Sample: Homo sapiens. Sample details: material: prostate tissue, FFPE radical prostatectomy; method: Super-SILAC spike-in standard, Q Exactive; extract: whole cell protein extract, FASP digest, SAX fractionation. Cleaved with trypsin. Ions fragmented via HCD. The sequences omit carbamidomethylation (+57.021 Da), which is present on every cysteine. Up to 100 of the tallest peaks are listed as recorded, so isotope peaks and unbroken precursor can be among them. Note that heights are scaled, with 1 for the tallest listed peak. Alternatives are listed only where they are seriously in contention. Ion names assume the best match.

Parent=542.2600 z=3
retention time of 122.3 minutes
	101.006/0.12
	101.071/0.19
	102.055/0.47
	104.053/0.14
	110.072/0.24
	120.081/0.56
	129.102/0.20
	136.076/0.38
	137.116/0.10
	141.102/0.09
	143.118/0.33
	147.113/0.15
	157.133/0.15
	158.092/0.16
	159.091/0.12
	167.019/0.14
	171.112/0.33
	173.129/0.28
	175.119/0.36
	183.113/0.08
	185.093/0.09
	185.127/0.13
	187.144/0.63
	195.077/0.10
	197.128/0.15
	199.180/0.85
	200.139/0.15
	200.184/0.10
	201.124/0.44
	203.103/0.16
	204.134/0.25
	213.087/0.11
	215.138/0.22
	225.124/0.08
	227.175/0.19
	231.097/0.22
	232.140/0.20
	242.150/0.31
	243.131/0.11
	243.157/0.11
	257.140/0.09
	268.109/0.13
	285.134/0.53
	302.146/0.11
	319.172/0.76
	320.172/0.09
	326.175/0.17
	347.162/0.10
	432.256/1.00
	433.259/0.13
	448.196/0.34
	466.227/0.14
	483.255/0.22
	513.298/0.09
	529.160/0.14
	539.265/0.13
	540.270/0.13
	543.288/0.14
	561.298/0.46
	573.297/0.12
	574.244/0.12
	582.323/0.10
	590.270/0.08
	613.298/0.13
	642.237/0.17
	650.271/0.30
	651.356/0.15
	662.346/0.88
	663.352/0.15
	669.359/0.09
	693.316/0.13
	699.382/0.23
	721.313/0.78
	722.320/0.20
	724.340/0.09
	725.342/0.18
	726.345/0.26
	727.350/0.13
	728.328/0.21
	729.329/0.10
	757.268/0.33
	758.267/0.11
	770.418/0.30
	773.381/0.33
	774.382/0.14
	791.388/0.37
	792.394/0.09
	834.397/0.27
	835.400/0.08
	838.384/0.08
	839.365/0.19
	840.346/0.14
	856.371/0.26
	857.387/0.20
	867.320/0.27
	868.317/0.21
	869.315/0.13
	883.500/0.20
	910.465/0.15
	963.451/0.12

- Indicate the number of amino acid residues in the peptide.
  14 residues long.

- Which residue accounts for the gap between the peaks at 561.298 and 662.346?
  The difference is 101.048, which corresponds to threonine (T), residue mass 101.048.

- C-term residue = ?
  It is arginine (R).

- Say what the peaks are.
  m/z 102.055: immonium E
m/z 104.053: immonium M
m/z 110.072: immonium H
m/z 120.081: immonium F
m/z 136.076: immonium Y
m/z 158.092: y1-NH3
m/z 175.119: y1
m/z 232.140: y2
m/z 257.140: a2
m/z 285.134: b2
m/z 302.146: y3-NH3
m/z 319.172: y3
m/z 320.172: y3 isotope
m/z 432.256: y4
m/z 433.259: y4 isotope
m/z 448.196: b3
m/z 561.298: y5
m/z 650.271: b5
m/z 662.346: y6
m/z 663.352: y6 isotope
m/z 693.316: a6
m/z 721.313: b6
m/z 722.320: b6 isotope
m/z 773.381: y7-H2O
m/z 774.382: y7-H2O isotope
m/z 791.388: y7
m/z 792.394: y7 isotope
m/z 834.397: b7
m/z 835.400: b7 isotope

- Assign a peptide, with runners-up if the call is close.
  FHYMAALETELSGR, probable, 90%

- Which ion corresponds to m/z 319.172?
  The peak at m/z 319.172 belongs to y3, i.e. the last 3 residues (SGR), charge 1+.

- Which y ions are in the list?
  y1, y2, y3, y4, y5, y6 and y7.

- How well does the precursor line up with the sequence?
  Expected m/z 542.2645; deviation -8.2 ppm.